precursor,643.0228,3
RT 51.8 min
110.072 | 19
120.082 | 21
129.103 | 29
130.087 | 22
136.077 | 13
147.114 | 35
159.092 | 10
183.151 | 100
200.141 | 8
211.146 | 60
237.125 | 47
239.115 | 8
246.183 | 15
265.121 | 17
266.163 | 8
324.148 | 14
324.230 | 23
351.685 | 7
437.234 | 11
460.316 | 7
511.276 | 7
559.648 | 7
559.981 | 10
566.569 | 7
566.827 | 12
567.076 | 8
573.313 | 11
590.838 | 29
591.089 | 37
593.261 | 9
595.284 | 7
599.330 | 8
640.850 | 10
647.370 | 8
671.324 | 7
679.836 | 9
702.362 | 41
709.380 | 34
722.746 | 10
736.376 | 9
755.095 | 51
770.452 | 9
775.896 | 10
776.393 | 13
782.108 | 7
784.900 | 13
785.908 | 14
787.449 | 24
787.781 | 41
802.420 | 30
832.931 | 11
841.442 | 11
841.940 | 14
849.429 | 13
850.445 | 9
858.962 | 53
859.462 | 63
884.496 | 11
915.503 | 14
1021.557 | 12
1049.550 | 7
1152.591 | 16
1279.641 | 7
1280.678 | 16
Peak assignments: 147.114 y1 +K; 246.183 y2 +V; 460.316 y4 +TL; 770.452 y6 +YF; 884.496 y7 +N; 1021.557 y8 +H; 511.276 y8^2+; 1152.591 y9 +M; 640.850 y10^2+ +K; 709.380 y11^2+ +H; 802.420 y12^2+ +W; 858.962 y13^2+ +L; 915.503 y14^2+ +I; 211.146 b2 +PI; 324.230 b3 +L; 647.370 b5 +WH; 784.900 b12^2+; 841.442 b13^2+ +L; 129.103 y1-H2O; 130.087 y1-NH3; 850.445 y13-NH3^2+; 775.896 b12-H2O^2+; 776.393 b12-NH3^2+; 832.931 b13-NH3^2+; 183.151 a2; 266.163 int. HK; 324.148 int. WH; 437.234 int. LWH; 110.072 imm(H); 120.082 imm(F); 136.077 imm(Y); 159.092 imm(W); 841.940 b13^2+ isotope; 859.462 y13^2+ isotope
Interpretation: PILWHKMHNYFTLVK - 99%
PTMs: none | Chemical formula: C94H139N23O19S | Calculated monoisotopic mass: 1926.0338 Da | Precursor mass error: +6.6 ppm | Share of listed intensity explained: 60% | From protein: Ethanolamine kinase 2 (ETNK2, Q9NVF9) | Measured neutral mass: 1926.047 Da

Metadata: Sample origin: Homo sapiens. Digestion: trypsin. Spectra were acquired by HCD fragmentation.